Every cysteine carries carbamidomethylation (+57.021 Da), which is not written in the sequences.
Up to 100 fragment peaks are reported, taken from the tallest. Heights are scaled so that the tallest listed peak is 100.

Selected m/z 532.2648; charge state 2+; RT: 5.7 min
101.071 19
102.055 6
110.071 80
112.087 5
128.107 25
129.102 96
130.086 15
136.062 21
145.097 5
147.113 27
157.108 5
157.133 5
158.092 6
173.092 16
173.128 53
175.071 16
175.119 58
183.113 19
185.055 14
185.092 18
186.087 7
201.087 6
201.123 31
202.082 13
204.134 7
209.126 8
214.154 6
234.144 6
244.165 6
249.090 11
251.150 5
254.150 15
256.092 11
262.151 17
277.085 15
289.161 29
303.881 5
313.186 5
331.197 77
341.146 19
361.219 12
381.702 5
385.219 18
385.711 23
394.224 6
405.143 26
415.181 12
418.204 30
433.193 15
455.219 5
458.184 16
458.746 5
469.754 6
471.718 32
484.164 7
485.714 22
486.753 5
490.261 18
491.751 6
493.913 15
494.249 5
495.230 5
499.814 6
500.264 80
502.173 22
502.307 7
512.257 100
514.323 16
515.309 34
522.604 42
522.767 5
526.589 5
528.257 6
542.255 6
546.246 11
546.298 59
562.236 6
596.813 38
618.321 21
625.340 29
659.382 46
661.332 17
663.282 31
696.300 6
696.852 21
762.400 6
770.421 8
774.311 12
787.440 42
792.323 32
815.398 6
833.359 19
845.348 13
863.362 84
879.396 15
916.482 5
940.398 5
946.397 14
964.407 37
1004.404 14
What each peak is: 175.119 [y1 +R], 289.161 [y2 +N], 418.204 [y3 +E], 546.298 [y4 +K], 659.382 [y5 +I], 787.440 [y6 +Q], 394.224 [y6^2+], 916.482 [y7 +E], 458.746 [y7^2+], 277.085 [b2 +M(ox)E], 405.143 [b3 +Q], 157.108 [y1-H2O], 158.092 [y1-NH3], 770.421 [y6-NH3], 385.219 [y6-H2O^2+], 385.711 [y6-NH3^2+], 341.146 [b3-CH4SO], 249.090 [a2], 500.264 [precursor-CH4SO^2+], 101.071 [immonium Q], 102.055 [immonium E], 112.087 [immonium R-NH3]
Ranked matches:
#1 M(ox)EQIKENR, probability 99%
Chemical formula: C42H74N14O16S | Calculated mass: 1062.5128 Da | Backbone bonds with an ion: 7 of 7 | Taxon: Homo sapiens
Probably co-isolated: ANNM(ox)QEVSR (2+, m/z 532.74): 186.087 [b2], 262.151 [y2], 361.219 [y3], 490.261 [y4], 618.321 [y5], 879.396 [y7]

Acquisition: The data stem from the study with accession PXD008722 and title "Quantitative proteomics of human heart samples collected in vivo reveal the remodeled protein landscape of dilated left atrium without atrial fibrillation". Derived from Homo sapiens. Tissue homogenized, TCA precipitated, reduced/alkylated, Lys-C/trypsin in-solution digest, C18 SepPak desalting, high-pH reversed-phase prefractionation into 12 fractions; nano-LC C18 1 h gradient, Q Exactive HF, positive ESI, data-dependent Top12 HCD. Experimental condition: material: right atrium biopsy; clinical group: mitral valve regurgitation; fraction: 7. The peptides come from proteins digested with trypsin. The peptide ions were fragmented by HCD.